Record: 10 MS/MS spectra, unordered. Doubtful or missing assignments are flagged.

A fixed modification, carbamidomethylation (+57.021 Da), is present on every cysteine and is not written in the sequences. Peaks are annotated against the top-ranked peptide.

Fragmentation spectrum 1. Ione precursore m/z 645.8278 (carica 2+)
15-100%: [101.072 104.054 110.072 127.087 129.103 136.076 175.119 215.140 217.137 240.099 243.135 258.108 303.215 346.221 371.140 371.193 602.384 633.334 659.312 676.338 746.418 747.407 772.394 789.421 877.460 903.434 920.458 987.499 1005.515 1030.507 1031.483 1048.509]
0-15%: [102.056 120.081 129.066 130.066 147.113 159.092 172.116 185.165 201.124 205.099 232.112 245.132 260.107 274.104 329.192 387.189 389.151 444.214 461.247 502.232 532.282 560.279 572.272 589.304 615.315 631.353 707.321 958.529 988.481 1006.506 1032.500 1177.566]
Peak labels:
101.072	immonium Q
102.056	immonium E
104.054	immonium M
175.119	y1
201.124	internal LS
215.140	a2
217.137	internal ML-CO
232.112	internal QM-CO
240.099	internal EQ-H2O
243.135	b2
245.132	internal ML
258.108	internal EQ
260.107	internal QM
329.192	y2-NH3
346.221	y2
371.140	internal EQM-H2O
371.193	b3
389.151	internal EQM
461.247	y3
502.232	b4
589.304	y4
615.315	b5
659.312	y5-NH3
676.338	y5
772.394	y6-NH3
789.421	y6
903.434	y7-NH3
920.458	y7
1030.507	y8-H2O
1177.566	y9
Peptide candidates: {"IEQMLSQDK(carb)R": 0.90}
Modifications: carbamylation on K9 | Order not shown by the fragments: none

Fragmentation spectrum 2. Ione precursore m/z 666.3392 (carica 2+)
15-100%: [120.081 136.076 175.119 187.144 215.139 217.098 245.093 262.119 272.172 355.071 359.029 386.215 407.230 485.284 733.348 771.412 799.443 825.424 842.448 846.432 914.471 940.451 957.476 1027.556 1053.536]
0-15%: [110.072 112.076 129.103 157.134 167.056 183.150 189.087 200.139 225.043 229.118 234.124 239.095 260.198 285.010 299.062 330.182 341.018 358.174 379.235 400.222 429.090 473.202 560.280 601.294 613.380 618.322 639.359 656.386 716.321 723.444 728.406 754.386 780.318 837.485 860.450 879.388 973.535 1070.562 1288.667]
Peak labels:
120.081	immonium F
175.119	y1
229.118	internal ID
234.124	a2
245.093	b2-NH3
262.119	b2
272.172	y2
358.174	b3-NH3
386.215	y3
473.202	b4-NH3
485.284	y4
639.359	y5-NH3
656.386	y5
754.386	y6-NH3
771.412	y6
825.424	y7-NH3
842.448	y7
940.451	y8-NH3
957.476	y8
1053.536	y9-NH3
1070.562	y9
Peptide candidates: {"FNIDADK(carb)VNPR": 0.90}
Modifications: carbamylation on K7 | Source protein: Pyruvate dehydrogenase E1 component (aceE, A0ABD0BPY0) | Location: 875-885 | Order not shown by the fragments: F1-N2

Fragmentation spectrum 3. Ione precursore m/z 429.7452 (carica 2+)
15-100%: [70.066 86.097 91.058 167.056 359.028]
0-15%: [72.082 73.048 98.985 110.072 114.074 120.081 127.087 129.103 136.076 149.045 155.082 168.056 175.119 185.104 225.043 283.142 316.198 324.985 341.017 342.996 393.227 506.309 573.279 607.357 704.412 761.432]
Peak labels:
70.066	immonium P
86.097	immonium L/I
120.081	immonium F
127.087	a2
155.082	b2
175.119	y1
393.227	y3
506.309	y4
607.357	y5
704.412	y6
761.432	y7
Peptide candidates: {"PGPTLAFR": 0.95}
Modifications: none | Order not shown by the fragments: A6-F7

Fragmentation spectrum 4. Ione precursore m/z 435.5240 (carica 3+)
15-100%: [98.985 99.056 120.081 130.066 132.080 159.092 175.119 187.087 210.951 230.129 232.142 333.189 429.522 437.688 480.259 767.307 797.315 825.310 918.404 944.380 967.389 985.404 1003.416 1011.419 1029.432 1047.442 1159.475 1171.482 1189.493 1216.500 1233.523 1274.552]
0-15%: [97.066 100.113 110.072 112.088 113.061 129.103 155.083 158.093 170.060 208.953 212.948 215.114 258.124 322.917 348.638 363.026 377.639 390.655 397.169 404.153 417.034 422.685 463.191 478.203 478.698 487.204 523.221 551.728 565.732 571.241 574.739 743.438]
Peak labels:
112.088	immonium R-NH3
120.081	immonium F
158.093	y1-NH3
159.092	immonium W
175.119	y1
215.114	y2-NH3
230.129	a2
232.142	y2
258.124	b2
333.189	y3
429.522	prec-H2O+++
480.259	y4
797.315	a7
825.310	b7
918.404	y8
1029.432	y9-H2O
1047.442	y9
1216.500	y10-NH3
1233.523	y10
Peptide candidates: {"AWEALSEFTGR, carrying a calcium ion in place of two protons (+37.947 Da) at an undetermined site": 0.90}
Source protein: nitrate reductase (quinone) (HWQ14_14855, A0A7H8UGL1) | Location: 971-981

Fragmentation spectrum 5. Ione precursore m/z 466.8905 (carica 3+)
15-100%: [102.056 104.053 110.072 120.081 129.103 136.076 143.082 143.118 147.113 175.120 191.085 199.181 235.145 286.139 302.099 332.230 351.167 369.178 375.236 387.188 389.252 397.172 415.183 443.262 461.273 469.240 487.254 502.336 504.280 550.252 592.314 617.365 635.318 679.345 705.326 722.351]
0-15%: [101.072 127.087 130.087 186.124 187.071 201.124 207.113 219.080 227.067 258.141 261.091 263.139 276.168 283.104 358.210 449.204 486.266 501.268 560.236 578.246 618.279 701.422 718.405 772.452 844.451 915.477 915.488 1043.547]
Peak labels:
102.056	a1
104.053	immonium M
129.103	y1-H2O
130.087	y1-NH3
136.076	immonium Y
147.113	y1
187.071	internal EG
191.085	internal SM-CO
219.080	internal SM
227.067	b2-H2O
235.145	internal YV-CO
261.091	internal ME
263.139	internal YV
286.139	internal DGI
302.099	b3
358.210	y3-NH3
375.236	y3
387.188	a4
397.172	b4-H2O
415.183	b4
449.204	internal DGIY
486.266	y4-H2O
487.254	y4-NH3
504.280	y4
550.252	a5
560.236	b5-H2O
578.246	b5
635.318	y5
705.326	y6-NH3
722.351	y6
Peptide candidates: {"EDGIYVSMEGK(carb)K": 0.90}
Modifications: carbamylation on K11 | Order not shown by the fragments: E1-G3, G10-K11

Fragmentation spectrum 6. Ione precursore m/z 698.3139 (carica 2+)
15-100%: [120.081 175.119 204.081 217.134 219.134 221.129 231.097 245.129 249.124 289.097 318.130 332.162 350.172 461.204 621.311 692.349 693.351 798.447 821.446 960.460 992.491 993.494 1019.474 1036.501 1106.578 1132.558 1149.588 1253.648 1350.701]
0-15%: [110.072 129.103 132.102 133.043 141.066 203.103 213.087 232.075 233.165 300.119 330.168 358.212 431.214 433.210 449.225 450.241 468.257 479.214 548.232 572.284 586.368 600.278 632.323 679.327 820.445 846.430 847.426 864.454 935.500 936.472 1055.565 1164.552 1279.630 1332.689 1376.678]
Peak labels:
120.081	immonium F
129.103	y1-H2O
133.043	a1
204.081	a2
232.075	b2
289.097	b3
632.323	y6
846.430	y8
960.460	y9
1164.552	y11
Peptide candidates: {"CAGFNN(deam)VDLDAAK": 0.60, "CAGFN(deam)NVDLDAAK": 0.10, "none of these": 0.30}
Positional isomers that this scan does not fully resolve.

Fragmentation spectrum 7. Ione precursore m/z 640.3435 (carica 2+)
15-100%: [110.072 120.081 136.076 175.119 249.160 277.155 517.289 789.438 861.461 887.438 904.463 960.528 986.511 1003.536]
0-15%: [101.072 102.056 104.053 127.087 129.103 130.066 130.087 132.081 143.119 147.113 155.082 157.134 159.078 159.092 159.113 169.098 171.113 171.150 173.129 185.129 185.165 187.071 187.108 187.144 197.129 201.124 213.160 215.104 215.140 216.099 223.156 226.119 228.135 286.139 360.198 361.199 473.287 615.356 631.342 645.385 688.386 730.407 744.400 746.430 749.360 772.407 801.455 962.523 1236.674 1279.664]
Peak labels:
136.076	immonium Y
159.092	immonium W
175.119	y1
185.165	internal IV-CO
187.108	internal VD-CO
213.160	internal IV
215.104	internal VD
249.160	a2
277.155	b2
361.199	y2
517.289	y4
631.342	prec-H2O++
688.386	y5
772.407	y6-NH3
789.438	y6
887.438	y7-NH3
904.463	y7
986.511	y8-NH3
1003.536	y8
Peptide candidates: {"YIVDTK(carb)GVWR": 0.90}
Modifications: carbamylation on K6 | Source protein: UDP-N-acetyl-D-mannosamine dehydrogenase (wecC, A0A2T4XUJ4) | Location: 411-420 | Order not shown by the fragments: Y1-I2, G7-V8

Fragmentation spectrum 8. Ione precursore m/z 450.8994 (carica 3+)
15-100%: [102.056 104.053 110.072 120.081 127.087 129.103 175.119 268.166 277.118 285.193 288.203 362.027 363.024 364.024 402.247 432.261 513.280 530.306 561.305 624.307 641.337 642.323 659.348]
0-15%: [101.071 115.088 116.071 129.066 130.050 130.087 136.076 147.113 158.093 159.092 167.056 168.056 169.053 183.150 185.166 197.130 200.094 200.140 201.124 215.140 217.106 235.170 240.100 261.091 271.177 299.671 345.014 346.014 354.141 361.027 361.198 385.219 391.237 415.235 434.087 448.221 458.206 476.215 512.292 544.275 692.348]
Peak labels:
101.071	immonium Q
102.056	immonium E
104.053	immonium M
120.081	immonium F
158.093	y1-NH3
175.119	y1
261.091	internal EM
268.166	b2-NH3
271.177	y2-NH3
277.118	internal FE
285.193	b2
288.203	y2
385.219	y3-NH3
402.247	y3
415.235	b3-NH3
432.261	b3
448.221	internal K(carb)FE
512.292	y4-H2O
513.280	y4-NH3
530.306	y4
544.275	b4-NH3
561.305	b4
641.337	y5-H2O
642.323	y5-NH3
659.348	y5
692.348	b5
Peptide candidates: {"IK(carb)FEMEQNLR": 0.50, "(carb)-IKFEMEQNLR": 0.40}
Positional isomers that this scan does not fully resolve.
Source protein: Keratin, type I cytoskeletal 9 (KRT9, P35527) | Location: 241-250

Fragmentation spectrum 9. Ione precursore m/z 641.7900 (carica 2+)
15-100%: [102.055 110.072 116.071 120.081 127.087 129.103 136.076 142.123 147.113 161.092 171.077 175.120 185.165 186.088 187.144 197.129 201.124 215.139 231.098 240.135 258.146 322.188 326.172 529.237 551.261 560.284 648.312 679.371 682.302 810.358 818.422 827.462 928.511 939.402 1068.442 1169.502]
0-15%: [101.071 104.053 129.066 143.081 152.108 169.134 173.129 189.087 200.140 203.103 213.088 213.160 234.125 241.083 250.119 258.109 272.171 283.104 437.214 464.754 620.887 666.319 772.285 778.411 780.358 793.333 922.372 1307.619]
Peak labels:
101.071	immonium Q
102.055	immonium E
104.053	immonium M
120.081	immonium F
175.120	y1
187.144	a2
197.129	b2-H2O
203.103	internal TE-CO
213.088	internal TE-H2O
215.139	b2
231.098	internal TE
258.109	internal EQ
322.188	y2
326.172	b3-H2O
437.214	y3
551.261	y4
682.302	y5
793.333	y6-NH3
810.358	y6
922.372	y7-NH3
939.402	y7
1068.442	y8
1169.502	y9
Peptide candidates: {"LTEEQMNN(deam)FR": 0.98}
Modifications: deamidation on N8 | Order not shown by the fragments: none

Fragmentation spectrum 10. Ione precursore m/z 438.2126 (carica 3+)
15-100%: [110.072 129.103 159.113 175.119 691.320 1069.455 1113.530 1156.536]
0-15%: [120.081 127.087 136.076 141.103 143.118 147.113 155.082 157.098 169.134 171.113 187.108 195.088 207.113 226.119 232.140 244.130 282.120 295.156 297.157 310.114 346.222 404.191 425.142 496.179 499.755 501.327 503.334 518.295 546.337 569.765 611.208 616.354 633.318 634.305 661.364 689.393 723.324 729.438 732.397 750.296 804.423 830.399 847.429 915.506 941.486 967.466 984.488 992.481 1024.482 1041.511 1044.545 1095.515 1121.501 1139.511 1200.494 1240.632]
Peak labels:
110.072	immonium H
129.103	a2
157.098	b2
175.119	y1
195.088	internal GH
244.130	a3
310.114	internal DGH
346.222	y2
425.142	internal DGHD
546.337	y4
569.765	b11++
661.364	y5
732.397	y6
830.399	y7-NH3
847.429	y7
967.466	y8-NH3
984.488	y8
1024.482	y9-NH3
1041.511	y9
1139.511	y10-NH3
1156.536	y10
Peptide candidates: {"GVDGHDADSIK(carb)R": 0.90}
Modifications: carbamylation on K11 | Order not shown by the fragments: G1-V2, S9-I10

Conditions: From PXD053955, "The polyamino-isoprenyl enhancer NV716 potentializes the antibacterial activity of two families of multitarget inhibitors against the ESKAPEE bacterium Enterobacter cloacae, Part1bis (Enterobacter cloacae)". The sample analysed here came from Enterobacter cloacae. The proteins underwent trypsin digestion. Measurements were performed with Q Exactive Plus as the instrument. Processing: isotope clusters collapsed and converted to charge 1; other peaks left as measured.